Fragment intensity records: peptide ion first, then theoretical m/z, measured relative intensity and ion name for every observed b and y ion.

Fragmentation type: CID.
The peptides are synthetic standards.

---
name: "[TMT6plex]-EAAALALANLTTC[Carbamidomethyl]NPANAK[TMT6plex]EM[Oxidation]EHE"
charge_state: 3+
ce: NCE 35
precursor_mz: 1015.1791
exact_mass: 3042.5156
data:
- mz: 1643.862
  intensity: 20
  label: "b14+"
- mz: 1514.711
  intensity: 13
  label: "y11+"
- mz: 1400.668
  intensity: 40
  label: "y10+"
- mz: 1380.209
  intensity: 27
  label: "b22++"
- mz: 1369.789
  intensity: 7
  label: "b12+"
- mz: 1343.162
  intensity: 7
  label: "y23++"
- mz: 1315.688
  intensity: 13
  label: "b21++"
- mz: 1307.644
  intensity: 13
  label: "y22++"
- mz: 1303.615
  intensity: 7
  label: "y9+"
- mz: 1272.125
  intensity: 13
  label: "y21++"
- mz: 1268.741
  intensity: 20
  label: "b11+"
- mz: 1242.170
  intensity: 20
  label: "b20++"
- mz: 1236.607
  intensity: 7
  label: "y20++"
- mz: 1232.578
  intensity: 20
  label: "y8+"
- mz: 1180.065
  intensity: 13
  label: "y19++"
- mz: 1177.649
  intensity: 27
  label: "b19++"
- mz: 1167.693
  intensity: 47
  label: "b10+"
- mz: 1144.546
  intensity: 13
  label: "y18++"
- mz: 1118.535
  intensity: 13
  label: "y7+"
- mz: 1088.004
  intensity: 7
  label: "y17++"
- mz: 1054.609
  intensity: 47
  label: "b9+"
- mz: 1052.485
  intensity: 20
  label: "y16++"
- mz: 1047.498
  intensity: 13
  label: "y6+"
- mz: 995.464
  intensity: 33
  label: "y15++"
- mz: 940.567
  intensity: 73
  label: "b8+"
- mz: 938.922
  intensity: 27
  label: "y14++"
- mz: 888.398
  intensity: 27
  label: "y13++"
- mz: 869.529
  intensity: 60
  label: "b7+"
- mz: 837.874
  intensity: 20
  label: "y12++"
- mz: 757.859
  intensity: 40
  label: "y11++"
- mz: 756.445
  intensity: 100
  label: "b6+"
- mz: 700.838
  intensity: 33
  label: "y10++"
- mz: 690.240
  intensity: 13
  label: "y5+"
- mz: 685.408
  intensity: 60
  label: "b5+"
- mz: 572.324
  intensity: 53
  label: "b4+"
- mz: 561.197
  intensity: 7
  label: "y4+"
- mz: 559.771
  intensity: 7
  label: "y7++"
- mz: 501.287
  intensity: 20
  label: "b3+"
- mz: 430.250
  intensity: 13
  label: "b2+"
- mz: 359.213
  intensity: 13
  label: "b1+"

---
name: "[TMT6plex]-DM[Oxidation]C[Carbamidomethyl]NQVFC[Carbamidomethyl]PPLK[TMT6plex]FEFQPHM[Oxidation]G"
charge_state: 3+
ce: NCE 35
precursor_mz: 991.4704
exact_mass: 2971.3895
data:
- mz: 1672.872
  intensity: 4
  label: "y12+"
- mz: 1607.722
  intensity: 3
  label: "b11+"
- mz: 1575.819
  intensity: 2
  label: "y11+"
- mz: 1494.638
  intensity: 1
  label: "b10+"
- mz: 1478.766
  intensity: 3
  label: "y10+"
- mz: 1375.668
  intensity: 7
  label: "b18++"
- mz: 1365.682
  intensity: 16
  label: "y9+"
- mz: 1314.607
  intensity: 2
  label: "y19++"
- mz: 1307.139
  intensity: 2
  label: "b17++"
- mz: 1300.532
  intensity: 19
  label: "b8+"
- mz: 1258.612
  intensity: 100
  label: "b16++"
- mz: 1241.089
  intensity: 1
  label: "y18++"
- mz: 1194.583
  intensity: 20
  label: "b15++"
- mz: 1140.502
  intensity: 13
  label: "b7+"
- mz: 1121.049
  intensity: 13
  label: "b14++"
- mz: 1104.053
  intensity: 1
  label: "y16++"
- mz: 1056.528
  intensity: 8
  label: "b13++"
- mz: 1040.023
  intensity: 1
  label: "y15++"
- mz: 1008.424
  intensity: 5
  label: "y8+"
- mz: 993.433
  intensity: 5
  label: "b6+"
- mz: 982.993
  intensity: 2
  label: "b12++"
- mz: 916.955
  intensity: 16
  label: "y13++"
- mz: 894.365
  intensity: 12
  label: "b5+"
- mz: 861.356
  intensity: 3
  label: "y7+"
- mz: 836.940
  intensity: 24
  label: "y12++"
- mz: 788.413
  intensity: 5
  label: "y11++"
- mz: 766.306
  intensity: 3
  label: "b4+"
- mz: 739.887
  intensity: 2
  label: "y10++"
- mz: 732.313
  intensity: 19
  label: "y6+"
- mz: 683.345
  intensity: 3
  label: "y9++"
- mz: 652.263
  intensity: 2
  label: "b3+"
- mz: 585.245
  intensity: 2
  label: "y5+"
- mz: 504.716
  intensity: 4
  label: "y8++"
- mz: 492.233
  intensity: 3
  label: "b2+"
- mz: 457.186
  intensity: 15
  label: "y4+"
- mz: 360.134
  intensity: 2
  label: "y3+"
- mz: 345.197
  intensity: 10
  label: "b1+"

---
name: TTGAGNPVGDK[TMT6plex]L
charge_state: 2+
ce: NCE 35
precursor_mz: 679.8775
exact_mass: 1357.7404
data:
- mz: 1156.652
  intensity: 1
  label: "y10+"
- mz: 1099.631
  intensity: 1
  label: "y9+"
- mz: 1028.594
  intensity: 10
  label: "y8+"
- mz: 971.572
  intensity: 8
  label: "y7+"
- mz: 870.395
  intensity: 5
  label: "b10+"
- mz: 857.529
  intensity: 100
  label: "y6+"
- mz: 760.477
  intensity: 5
  label: "y5+"
- mz: 755.368
  intensity: 1
  label: "b9+"
- mz: 698.347
  intensity: 5
  label: "b8+"
- mz: 661.408
  intensity: 45
  label: "y4+"
- mz: 629.354
  intensity: 8
  label: "y11++"
- mz: 614.330
  intensity: 69
  label: "b11++"
- mz: 604.387
  intensity: 12
  label: "y3+"
- mz: 599.278
  intensity: 4
  label: "b7+"
- mz: 578.830
  intensity: 62
  label: "y10++"
- mz: 550.319
  intensity: 6
  label: "y9++"
- mz: 514.801
  intensity: 4
  label: "y8++"
- mz: 502.226
  intensity: 13
  label: "b6+"
- mz: 489.360
  intensity: 15
  label: "y2+"
- mz: 486.290
  intensity: 13
  label: "y7++"
- mz: 429.268
  intensity: 14
  label: "y6++"
- mz: 331.161
  intensity: 4
  label: "b4+"

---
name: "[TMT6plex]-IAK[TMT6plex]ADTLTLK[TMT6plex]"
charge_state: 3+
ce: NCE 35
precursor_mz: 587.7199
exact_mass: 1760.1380
data:
- mz: 990.603
  intensity: 1
  label: "y7+"
- mz: 957.613
  intensity: 2
  label: "b5+"
- mz: 919.566
  intensity: 2
  label: "y6+"
- mz: 804.539
  intensity: 58
  label: "y5+"
- mz: 709.953
  intensity: 19
  label: "y9++"
- mz: 703.492
  intensity: 5
  label: "y4+"
- mz: 693.442
  intensity: 7
  label: "b9++"
- mz: 674.434
  intensity: 5
  label: "y8++"
- mz: 636.900
  intensity: 9
  label: "b8++"
- mz: 529.834
  intensity: 9
  label: "b6++"
- mz: 495.805
  intensity: 1
  label: "y7++"
- mz: 489.360
  intensity: 8
  label: "y2+"
- mz: 479.310
  intensity: 100
  label: "b5++"
- mz: 421.797
  intensity: 2
  label: "b4++"
- mz: 414.291
  intensity: 5
  label: "b2+"
- mz: 386.278
  intensity: 6
  label: "b3++"
- mz: 376.276
  intensity: 18
  label: "y1+"
- mz: 343.254
  intensity: 4
  label: "b1+"

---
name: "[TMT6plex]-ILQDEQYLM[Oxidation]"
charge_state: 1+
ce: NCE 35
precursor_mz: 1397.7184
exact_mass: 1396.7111
data:
- mz: 1232.672
  intensity: 100
  label: "b8+"
- mz: 1119.588
  intensity: 68
  label: "b7+"
- mz: 1055.471
  intensity: 3
  label: "y8+"
- mz: 956.525
  intensity: 35
  label: "b6+"
- mz: 828.466
  intensity: 16
  label: "b5+"
- mz: 699.424
  intensity: 31
  label: "b4+"
- mz: 584.397
  intensity: 6
  label: "b3+"
- mz: 456.338
  intensity: 3
  label: "b2+"